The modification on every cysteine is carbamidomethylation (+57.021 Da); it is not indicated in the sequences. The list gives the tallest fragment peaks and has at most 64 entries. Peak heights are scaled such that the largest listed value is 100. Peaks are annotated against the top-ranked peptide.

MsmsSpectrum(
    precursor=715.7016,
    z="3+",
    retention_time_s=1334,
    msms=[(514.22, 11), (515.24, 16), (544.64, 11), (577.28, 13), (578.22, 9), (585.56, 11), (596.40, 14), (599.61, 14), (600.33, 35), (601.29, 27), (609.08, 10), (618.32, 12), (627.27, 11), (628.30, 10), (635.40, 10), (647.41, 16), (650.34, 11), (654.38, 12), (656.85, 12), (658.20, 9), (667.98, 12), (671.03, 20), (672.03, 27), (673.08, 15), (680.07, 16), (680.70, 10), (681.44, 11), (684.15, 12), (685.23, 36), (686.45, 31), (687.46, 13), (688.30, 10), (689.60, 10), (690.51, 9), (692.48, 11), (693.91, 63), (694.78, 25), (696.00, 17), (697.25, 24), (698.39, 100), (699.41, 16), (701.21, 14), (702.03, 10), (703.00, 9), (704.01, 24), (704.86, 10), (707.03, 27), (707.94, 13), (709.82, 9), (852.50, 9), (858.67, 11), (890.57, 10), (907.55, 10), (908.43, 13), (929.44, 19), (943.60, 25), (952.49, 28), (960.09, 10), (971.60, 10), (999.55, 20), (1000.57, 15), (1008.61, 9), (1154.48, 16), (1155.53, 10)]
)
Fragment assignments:
701.21,y6
929.44,y8
647.41,y11++
943.60,y16++
852.50,b7
609.08,b10++
907.55,b15++
971.60,b16++
Possible identities:
* MQASYRDHVKEVQQLQGK (99%)
Mods: none | Share of listed intensity explained: 10% | Cleavages seen: 6 of 17 | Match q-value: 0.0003 | Protein match: Ribosome-binding protein 1 (Rrbp1, Q99PL5) | Residues: 965-982 | Protein's organism: Mus musculus | Order not shown by the fragments: M1-Q2, A3-D7, H8-K10, E11-V12, Q13-L15, G17-K18

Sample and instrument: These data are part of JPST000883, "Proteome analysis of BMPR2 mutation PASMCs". Sample: Mus musculus. Experimental condition: material: pulmonary artery smooth muscle cells; treatment: hypoxia. The proteins were cleaved with trypsin. Tandem mass spectra were obtained on Orbitrap Fusion ETD. Expect fragment mass errors of up to 0.5 m/z.